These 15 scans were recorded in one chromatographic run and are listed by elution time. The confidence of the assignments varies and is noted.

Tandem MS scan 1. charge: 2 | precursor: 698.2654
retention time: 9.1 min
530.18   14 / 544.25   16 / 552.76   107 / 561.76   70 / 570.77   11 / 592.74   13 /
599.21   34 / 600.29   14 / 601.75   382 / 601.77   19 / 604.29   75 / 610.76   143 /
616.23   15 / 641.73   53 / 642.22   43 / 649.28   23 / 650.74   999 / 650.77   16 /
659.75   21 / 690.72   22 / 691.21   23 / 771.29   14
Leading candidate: SRSGSS(ph)PEVDS(ph)K (0.25) or S(ph)RSGSSPEVDS(ph)K (0.15) or SRS(ph)GSSPEVDS(ph)K (0.10) or SRSGS(ph)SPEVDS(ph)K (0.05)
The peaks do not settle the modification site.
Peak assignments (best match): b6 at 642.22, b6-H3PO4 at 544.25, p-H3PO4++ at 649.28

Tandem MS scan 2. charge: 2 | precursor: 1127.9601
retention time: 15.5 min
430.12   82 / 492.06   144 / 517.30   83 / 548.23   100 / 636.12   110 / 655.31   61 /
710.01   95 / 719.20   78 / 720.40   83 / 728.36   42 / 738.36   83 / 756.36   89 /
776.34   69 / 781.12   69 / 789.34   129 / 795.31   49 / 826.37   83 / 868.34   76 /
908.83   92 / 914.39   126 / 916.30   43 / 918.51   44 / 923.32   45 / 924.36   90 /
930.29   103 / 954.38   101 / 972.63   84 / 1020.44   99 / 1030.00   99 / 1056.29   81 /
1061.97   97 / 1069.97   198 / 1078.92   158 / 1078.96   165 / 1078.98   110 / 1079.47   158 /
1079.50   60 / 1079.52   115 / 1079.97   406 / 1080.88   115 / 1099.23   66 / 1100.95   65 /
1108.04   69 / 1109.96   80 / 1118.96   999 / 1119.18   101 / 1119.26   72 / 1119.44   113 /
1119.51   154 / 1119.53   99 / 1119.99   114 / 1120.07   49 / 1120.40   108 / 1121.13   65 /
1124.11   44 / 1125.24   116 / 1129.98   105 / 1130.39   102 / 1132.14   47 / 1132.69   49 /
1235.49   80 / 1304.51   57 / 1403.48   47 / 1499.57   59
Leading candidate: ESLSTHTSPS(ph)QSPNS(ph)VHGSR (0.20) or ESLSTHTSPS(ph)QSPNSVHGS(ph)R (0.15) or ESLSTHTS(ph)PSQSPNS(ph)VHGSR (0.15) or ESLSTHTS(ph)PSQSPNSVHGS(ph)R (0.10)
The peaks do not settle the modification site.
Peak assignments (best match): y9 at 1020.44, y13 at 1499.57, b6 at 655.31, b7 at 756.36, b11 at 1235.49, y7-H3PO4 at 738.36, y17-H3PO4++ at 914.39, y17-H2O++ at 954.38, b12-H2O at 1304.51, a7 at 728.36, p-H3PO4++ at 1078.98, p-H2O++ at 1118.96, p-NH3++ at 1119.44, p-H3PO4++ 13C at 1079.47

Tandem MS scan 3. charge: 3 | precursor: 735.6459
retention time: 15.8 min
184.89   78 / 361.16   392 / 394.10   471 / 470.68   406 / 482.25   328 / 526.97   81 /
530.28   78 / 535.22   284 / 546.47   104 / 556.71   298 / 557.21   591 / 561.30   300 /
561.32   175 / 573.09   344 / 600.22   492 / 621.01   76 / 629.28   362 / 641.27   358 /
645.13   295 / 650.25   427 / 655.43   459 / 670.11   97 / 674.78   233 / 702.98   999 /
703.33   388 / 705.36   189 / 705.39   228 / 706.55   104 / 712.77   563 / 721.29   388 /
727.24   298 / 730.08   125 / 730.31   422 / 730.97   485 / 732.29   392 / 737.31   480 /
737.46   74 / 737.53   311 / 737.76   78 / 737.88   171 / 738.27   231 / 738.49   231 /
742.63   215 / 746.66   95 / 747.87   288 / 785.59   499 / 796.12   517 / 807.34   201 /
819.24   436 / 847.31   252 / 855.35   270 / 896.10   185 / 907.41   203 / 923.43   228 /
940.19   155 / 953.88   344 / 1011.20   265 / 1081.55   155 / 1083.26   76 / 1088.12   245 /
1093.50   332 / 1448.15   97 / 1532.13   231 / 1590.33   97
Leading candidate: NSS(ph)RDSGRGDSVSDSGSDALR (0.40) or NS(ph)SRDSGRGDSVSDSGSDALR (0.25) or NSSRDS(ph)GRGDSVSDSGSDALR (0.25)
The peaks do not settle the modification site.
Peak assignments (best match): y5 at 561.30, y7 at 705.36, y9 at 907.41, y11 at 1093.50, b6 at 727.24, b8++ at 470.68, b10++ at 556.71, b11++ at 600.22, p-H3PO4+++ at 702.98

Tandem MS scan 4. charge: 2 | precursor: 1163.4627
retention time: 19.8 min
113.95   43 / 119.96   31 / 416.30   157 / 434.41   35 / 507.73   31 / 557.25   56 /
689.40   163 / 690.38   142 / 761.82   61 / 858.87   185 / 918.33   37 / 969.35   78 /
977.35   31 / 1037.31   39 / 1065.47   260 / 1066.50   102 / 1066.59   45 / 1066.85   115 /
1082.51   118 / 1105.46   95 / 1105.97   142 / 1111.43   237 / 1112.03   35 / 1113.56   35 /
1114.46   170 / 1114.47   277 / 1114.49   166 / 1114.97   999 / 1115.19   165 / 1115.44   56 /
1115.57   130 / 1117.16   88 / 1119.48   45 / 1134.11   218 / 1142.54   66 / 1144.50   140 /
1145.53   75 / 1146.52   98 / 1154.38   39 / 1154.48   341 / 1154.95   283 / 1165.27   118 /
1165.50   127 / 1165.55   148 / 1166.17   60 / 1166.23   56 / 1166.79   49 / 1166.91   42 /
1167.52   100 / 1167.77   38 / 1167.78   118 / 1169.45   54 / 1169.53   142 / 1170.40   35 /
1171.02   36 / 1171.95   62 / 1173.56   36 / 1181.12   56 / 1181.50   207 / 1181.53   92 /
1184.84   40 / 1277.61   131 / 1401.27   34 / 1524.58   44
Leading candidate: KDS(ph)NELS(ph)DSAGEEDSADLKR (0.30) or KDSNELS(ph)DS(ph)AGEEDSADLKR (0.15) or KDS(ph)NELSDS(ph)AGEEDSADLKR (0.15)
The peaks do not settle the modification site.
Peak assignments (best match): y3 at 416.30, y6 at 689.40, y12 at 1277.61, y11-NH3 at 1173.56, p-H3PO4++ at 1114.47, p-NH3++ at 1154.95

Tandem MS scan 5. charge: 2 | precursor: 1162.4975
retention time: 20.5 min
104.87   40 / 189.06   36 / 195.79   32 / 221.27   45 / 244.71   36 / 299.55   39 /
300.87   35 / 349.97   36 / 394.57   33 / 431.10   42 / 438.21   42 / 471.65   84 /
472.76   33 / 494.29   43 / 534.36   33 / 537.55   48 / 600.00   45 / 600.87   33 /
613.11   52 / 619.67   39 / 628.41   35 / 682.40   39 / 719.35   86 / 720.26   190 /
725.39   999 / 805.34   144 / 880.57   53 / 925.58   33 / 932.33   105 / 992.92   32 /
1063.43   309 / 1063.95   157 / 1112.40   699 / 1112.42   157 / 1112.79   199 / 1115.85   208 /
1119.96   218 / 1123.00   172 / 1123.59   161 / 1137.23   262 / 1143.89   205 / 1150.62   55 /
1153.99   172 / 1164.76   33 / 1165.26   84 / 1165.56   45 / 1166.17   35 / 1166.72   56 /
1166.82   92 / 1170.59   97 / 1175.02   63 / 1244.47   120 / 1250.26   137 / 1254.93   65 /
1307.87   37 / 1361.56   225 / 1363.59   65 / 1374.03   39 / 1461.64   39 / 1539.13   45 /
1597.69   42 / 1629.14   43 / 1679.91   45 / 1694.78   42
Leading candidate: VRKPEDPEEC(cam)PEEVY(ph)DPR (0.60)
Peak assignments: y9 at 1244.47, b6 at 725.39, b14 at 1694.78, p-NH3++ at 1153.99

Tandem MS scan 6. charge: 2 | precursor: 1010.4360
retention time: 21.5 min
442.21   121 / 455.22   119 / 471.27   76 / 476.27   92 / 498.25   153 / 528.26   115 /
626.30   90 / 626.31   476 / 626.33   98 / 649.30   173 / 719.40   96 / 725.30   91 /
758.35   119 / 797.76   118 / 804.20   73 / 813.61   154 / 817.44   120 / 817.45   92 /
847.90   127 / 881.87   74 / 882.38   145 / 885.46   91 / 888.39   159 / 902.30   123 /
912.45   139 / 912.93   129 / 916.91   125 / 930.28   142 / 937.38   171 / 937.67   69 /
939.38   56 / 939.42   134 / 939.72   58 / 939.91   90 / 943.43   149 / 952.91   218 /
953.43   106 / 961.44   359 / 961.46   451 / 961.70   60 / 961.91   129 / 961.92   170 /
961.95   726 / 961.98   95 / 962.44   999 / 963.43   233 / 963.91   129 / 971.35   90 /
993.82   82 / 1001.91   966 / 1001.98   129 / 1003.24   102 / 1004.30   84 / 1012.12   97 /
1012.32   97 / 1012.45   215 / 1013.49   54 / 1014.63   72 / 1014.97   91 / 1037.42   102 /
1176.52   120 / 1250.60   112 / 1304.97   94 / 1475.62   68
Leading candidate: VETVSQPS(ph)ES(ph)PKDTIDK (0.45) or VETVS(ph)QPSES(ph)PKDTIDK (0.40) or VET(ph)VSQPSES(ph)PKDTIDK (0.05)
The peaks do not settle the modification site.
Peak assignments (best match): y4 at 476.27, y6 at 719.40, b9 at 1037.42, b16++ at 937.38, y8-H3PO4 at 885.46, b5-H2O at 498.25, b6-H2O at 626.31, b16-H3PO4++ at 888.39, p-H3PO4++ at 961.44, p-NH3++ at 1001.91

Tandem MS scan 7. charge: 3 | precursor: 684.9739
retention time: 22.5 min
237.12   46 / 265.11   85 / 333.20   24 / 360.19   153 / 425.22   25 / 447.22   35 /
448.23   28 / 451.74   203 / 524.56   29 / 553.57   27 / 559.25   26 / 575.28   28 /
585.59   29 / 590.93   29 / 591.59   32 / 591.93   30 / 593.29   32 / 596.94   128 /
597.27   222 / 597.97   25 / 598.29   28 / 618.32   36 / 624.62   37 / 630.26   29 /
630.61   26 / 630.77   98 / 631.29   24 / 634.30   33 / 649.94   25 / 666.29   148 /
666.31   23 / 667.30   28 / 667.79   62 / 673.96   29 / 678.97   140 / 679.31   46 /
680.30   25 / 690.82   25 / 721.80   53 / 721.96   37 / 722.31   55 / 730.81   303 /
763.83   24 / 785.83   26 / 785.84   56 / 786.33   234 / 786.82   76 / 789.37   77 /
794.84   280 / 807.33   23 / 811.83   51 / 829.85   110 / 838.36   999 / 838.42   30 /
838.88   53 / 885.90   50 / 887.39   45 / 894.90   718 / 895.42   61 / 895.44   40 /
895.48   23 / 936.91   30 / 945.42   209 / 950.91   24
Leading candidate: YTISQEAY(ph)DQRQDTVR (0.99)
Precursor error: +2.4 ppm; Backbone bonds with an ion: 9 of 15
Peak assignments: y5 at 618.32, y7++ at 451.74, y9++ at 630.77, y10++ at 666.29, y11++ at 730.81, y12++ at 794.84, y13++ at 838.36, y14++ at 894.90, y14+++ at 596.94, y15++ at 945.42, b2 at 265.11, b5 at 593.29, y11-H2O++ at 721.80, y11-NH3++ at 722.31, y12-H2O++ at 785.84, y12-NH3++ at 786.33, y13-NH3++ at 829.85, y14-H2O++ at 885.90, y15-NH3++ at 936.91, b3-H2O at 360.19, b4-H2O at 447.22, b5-H2O at 575.28, a2 at 237.12, p-H2O+++ at 678.97, y14+++ 13C at 597.27

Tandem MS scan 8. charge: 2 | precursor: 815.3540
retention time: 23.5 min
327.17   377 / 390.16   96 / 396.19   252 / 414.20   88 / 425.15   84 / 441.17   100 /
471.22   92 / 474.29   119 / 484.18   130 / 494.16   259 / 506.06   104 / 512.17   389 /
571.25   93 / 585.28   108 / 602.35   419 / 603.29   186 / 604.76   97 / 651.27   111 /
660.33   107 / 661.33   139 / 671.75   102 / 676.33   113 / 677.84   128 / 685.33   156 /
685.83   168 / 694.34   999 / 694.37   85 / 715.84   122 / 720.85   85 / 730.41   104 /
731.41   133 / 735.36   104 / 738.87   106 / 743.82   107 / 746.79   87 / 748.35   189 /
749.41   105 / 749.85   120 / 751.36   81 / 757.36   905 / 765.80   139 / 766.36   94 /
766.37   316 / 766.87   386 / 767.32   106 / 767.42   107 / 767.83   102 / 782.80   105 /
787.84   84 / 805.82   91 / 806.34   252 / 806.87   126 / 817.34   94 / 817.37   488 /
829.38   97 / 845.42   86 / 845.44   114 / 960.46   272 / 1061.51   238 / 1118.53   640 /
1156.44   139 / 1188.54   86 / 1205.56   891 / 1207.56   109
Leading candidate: GSS(ph)LSGTDDGAQEVVK (0.80) or GS(ph)SLSGTDDGAQEVVK (0.20)
The peaks do not settle the modification site.
Peak assignments (best match): y4 at 474.29, y5 at 602.35, y7 at 730.41, y8 at 845.44, y9 at 960.46, y10 at 1061.51, y11 at 1118.53, y12 at 1205.56, y12++ at 603.29, b5 at 512.17, b12 at 1156.44, y12-NH3 at 1188.54, y14-H3PO4++ at 694.34, b4-H3PO4 at 327.17, b5-H3PO4 at 414.20, b5-H2O at 494.16, b6-H3PO4 at 471.22, a5 at 484.18, p-H3PO4++ at 766.37, p-H2O++ at 806.34, p-H3PO4++ 13C at 766.87

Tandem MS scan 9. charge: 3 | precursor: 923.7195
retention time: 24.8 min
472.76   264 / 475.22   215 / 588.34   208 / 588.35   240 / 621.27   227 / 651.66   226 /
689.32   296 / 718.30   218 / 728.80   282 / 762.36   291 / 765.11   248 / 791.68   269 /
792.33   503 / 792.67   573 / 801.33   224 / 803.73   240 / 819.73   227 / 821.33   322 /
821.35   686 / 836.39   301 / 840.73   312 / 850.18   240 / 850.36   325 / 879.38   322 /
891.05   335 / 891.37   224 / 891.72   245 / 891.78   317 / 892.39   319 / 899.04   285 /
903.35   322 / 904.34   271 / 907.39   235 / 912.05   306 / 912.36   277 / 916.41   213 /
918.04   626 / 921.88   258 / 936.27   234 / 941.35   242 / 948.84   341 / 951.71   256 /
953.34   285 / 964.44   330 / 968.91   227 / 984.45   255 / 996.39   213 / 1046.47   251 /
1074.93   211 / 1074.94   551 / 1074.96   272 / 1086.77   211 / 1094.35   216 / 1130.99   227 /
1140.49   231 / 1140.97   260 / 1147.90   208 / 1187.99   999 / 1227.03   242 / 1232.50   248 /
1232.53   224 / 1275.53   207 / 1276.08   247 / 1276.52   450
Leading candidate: GYSSPEPDIQDSSGS(ph)EAQS(ph)VKPSTR (0.25) or GYSSPEPDIQDS(ph)SGSEAQS(ph)VKPSTR (0.15) or GYSSPEPDIQDSS(ph)GSEAQS(ph)VKPSTR (0.15) or GYSSPEPDIQDS(ph)SGS(ph)EAQSVKPSTR (0.10)
The peaks do not settle the modification site.
Peak assignments (best match): y5 at 588.35, y16++ at 912.36, y17++ at 968.91, y19++ at 1074.94, y21++ at 1187.99, y22+++ at 821.33, y23+++ at 850.36, b7 at 718.30, b12 at 1276.52, y16-H2O++ at 903.35, p-H3PO4+++ at 891.05, p-NH3+++ at 918.04

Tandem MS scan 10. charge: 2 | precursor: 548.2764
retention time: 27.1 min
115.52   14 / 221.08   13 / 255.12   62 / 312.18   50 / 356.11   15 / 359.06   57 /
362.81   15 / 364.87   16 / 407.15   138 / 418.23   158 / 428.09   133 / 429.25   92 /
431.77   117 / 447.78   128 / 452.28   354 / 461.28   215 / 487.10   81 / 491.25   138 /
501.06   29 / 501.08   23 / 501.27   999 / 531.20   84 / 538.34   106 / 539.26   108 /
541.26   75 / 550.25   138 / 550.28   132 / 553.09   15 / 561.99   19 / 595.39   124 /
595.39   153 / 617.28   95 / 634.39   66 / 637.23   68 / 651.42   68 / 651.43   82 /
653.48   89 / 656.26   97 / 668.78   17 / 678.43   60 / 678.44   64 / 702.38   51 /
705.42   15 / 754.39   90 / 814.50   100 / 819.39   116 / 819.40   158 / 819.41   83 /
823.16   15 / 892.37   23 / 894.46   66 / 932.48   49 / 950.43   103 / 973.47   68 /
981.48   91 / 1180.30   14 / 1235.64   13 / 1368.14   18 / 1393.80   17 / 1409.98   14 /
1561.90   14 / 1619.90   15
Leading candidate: NSY(ph)LILHR (0.90)
Precursor error: +9.9 ppm; Backbone bonds with an ion: 5 of 7
Peak assignments: y2 at 312.18, y4 at 538.34, y5 at 651.43, y6 at 894.46, y7 at 981.48, y7++ at 491.25, y5-NH3 at 634.39, b3-NH3 at 428.09, p-H2O++ at 539.26

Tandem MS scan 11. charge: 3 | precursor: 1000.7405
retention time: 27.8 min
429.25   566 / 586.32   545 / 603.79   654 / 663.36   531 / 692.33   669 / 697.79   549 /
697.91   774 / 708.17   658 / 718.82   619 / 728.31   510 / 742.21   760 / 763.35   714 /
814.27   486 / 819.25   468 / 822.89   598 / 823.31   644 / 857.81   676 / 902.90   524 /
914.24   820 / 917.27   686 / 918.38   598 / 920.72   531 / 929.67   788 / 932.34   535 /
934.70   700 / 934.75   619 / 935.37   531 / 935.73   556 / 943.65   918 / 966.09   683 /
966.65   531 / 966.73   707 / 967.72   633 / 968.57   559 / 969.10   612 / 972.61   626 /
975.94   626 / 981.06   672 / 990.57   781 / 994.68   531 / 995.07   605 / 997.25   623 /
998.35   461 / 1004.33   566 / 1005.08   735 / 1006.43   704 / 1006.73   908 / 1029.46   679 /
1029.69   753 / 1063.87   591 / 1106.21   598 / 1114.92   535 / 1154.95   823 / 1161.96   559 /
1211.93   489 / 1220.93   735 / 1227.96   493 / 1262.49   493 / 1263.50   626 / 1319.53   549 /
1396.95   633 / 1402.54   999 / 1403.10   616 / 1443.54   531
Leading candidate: VVDYSQFQESDDADEDY(ph)GRDSGPPTK (0.40) or VVDYSQFQESDDADEDYGRDS(ph)GPPTK (0.10) or VVDYSQFQES(ph)DDADEDYGRDSGPPTK (0.05)
The peaks do not settle the modification site.
Peak assignments (best match): y6 at 586.32, y20++ at 1154.95, y22++ at 1262.49, y24+++ at 934.70, y25+++ at 967.72, b6 at 692.33, p-NH3+++ at 995.07

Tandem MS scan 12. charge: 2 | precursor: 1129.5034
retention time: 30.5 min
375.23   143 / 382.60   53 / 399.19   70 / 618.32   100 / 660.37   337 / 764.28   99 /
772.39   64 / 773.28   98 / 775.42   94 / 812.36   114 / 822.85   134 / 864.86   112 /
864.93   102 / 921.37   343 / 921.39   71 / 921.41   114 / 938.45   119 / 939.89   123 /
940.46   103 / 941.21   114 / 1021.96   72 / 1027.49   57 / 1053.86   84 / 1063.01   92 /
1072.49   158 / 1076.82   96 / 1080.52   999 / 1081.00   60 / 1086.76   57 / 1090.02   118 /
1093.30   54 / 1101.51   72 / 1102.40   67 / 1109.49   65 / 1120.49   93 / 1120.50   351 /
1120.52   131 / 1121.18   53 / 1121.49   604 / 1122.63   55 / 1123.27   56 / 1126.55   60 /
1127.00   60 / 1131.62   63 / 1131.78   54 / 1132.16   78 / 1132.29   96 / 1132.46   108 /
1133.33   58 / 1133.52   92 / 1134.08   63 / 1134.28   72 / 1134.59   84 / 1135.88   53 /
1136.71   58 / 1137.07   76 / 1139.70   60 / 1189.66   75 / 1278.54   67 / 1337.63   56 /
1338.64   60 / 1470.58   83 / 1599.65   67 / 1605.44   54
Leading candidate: DTTVISHS(ph)PNTSYDTALEAR (0.75) or DTTVIS(ph)HSPNTSYDTALEAR (0.15)
The peaks do not settle the modification site.
Peak assignments (best match): y6 at 660.37, y8 at 938.45, y10 at 1126.55, y12 at 1337.63, y15++ at 864.86, y16++ at 921.41, b8 at 921.37, b10 at 1132.46, y10-NH3 at 1109.49, y14-H2O++ at 812.36, b4-H2O at 399.19, p-H3PO4++ at 1080.52, p-H2O++ at 1120.50, y12 13C at 1338.64

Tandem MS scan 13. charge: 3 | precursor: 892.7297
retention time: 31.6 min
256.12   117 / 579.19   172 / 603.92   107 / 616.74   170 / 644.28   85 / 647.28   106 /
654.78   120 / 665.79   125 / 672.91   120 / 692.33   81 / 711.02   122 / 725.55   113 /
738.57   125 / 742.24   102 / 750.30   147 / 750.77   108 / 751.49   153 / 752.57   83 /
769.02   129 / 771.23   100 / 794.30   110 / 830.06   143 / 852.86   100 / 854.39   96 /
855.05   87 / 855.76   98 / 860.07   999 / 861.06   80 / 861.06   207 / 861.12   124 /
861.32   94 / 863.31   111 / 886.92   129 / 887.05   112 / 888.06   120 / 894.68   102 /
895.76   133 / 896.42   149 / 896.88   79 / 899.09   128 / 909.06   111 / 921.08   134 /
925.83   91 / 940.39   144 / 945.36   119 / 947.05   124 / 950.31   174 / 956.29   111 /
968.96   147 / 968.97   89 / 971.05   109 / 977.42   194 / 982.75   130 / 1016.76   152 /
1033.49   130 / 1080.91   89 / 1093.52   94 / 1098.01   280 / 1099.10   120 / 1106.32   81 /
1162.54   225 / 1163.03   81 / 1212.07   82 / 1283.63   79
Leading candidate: S(ph)SVQEEC(cam)VSTISSSKDEDPLAATR (0.35) or SS(ph)VQEEC(cam)VSTISSSKDEDPLAATR (0.25)
The peaks do not settle the modification site.
Peak assignments (best match): y18++ at 968.97, y19++ at 1033.49, y20++ at 1098.01, b3-H3PO4 at 256.12, p-H3PO4+++ at 860.07, p-NH3+++ at 887.05

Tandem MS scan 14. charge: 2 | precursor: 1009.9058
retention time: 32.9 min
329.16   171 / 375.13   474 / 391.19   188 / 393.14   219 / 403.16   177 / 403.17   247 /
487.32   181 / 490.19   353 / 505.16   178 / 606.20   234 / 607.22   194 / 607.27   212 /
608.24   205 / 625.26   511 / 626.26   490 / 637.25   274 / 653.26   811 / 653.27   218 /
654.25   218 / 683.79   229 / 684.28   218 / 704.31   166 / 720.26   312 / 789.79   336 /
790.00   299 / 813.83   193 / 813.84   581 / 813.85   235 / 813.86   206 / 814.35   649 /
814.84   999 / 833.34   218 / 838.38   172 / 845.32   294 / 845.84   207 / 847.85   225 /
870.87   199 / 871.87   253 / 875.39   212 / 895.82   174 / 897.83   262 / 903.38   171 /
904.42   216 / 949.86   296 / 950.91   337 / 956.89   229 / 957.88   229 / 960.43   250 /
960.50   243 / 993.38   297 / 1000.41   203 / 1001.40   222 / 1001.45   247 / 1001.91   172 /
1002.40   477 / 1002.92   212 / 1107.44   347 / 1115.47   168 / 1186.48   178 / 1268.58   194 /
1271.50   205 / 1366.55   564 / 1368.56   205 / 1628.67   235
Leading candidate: DYNPYPYSDAINTY(ph)DK (0.85) or DYNPYPYSDAINT(ph)YDK (0.15)
The peaks do not settle the modification site.
Precursor error: -0.6 ppm; Backbone bonds with an ion: 8 of 15
Peak assignments (best match): y3 at 505.16, y5 at 720.26, y6 at 833.34, y11 at 1366.55, y11++ at 683.79, y13++ at 813.84, y14++ at 870.87, b3 at 393.14, b4 at 490.19, b5 at 653.26, b8 at 1000.41, b10 at 1186.48, y10-H2O++ at 626.26, b3-H2O at 375.13, a5 at 625.26, p-NH3++ at 1001.40, y13++ 13C at 814.35, y13++ 13C2 at 814.84

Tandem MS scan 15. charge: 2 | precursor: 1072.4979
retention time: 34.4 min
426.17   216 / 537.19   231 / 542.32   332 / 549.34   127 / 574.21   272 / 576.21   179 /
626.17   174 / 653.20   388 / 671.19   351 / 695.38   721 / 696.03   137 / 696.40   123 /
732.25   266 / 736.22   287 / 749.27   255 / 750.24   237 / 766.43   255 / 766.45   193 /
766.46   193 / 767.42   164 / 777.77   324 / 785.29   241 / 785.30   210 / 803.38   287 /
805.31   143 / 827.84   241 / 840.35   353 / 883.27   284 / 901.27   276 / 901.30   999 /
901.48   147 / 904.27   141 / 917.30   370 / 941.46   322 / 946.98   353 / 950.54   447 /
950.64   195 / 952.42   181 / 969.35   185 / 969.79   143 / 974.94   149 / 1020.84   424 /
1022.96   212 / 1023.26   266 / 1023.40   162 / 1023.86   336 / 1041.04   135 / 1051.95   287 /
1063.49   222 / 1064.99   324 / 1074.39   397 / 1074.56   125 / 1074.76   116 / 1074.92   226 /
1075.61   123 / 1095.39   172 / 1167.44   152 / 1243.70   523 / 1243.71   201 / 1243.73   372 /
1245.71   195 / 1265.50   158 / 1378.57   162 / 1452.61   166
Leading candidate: GSSET(ph)ETEPPVALAPGPAPTR (0.30) or GSS(ph)ETETEPPVALAPGPAPTR (0.20) or GSSETET(ph)EPPVALAPGPAPTR (0.20) or GS(ph)SETETEPPVALAPGPAPTR (0.15)
The peaks do not settle the modification site.
Peak assignments (best match): y7 at 695.38, y8 at 766.43, y10 at 950.54, y13 at 1243.71, b6 at 671.19, b8 at 901.27, b10 at 1095.39, b12 at 1265.50, b13 at 1378.57, b8-H2O at 883.27, p-H2O++ at 1063.49

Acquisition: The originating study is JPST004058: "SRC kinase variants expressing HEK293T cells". The specimen is from Homo sapiens. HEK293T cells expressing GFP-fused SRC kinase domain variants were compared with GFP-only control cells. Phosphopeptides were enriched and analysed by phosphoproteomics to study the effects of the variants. Sample details: strain: HEK293T; material: cell lysate; extract: TiO2 phosphopeptide enrichment. Enzyme used for proteolysis: trypsin.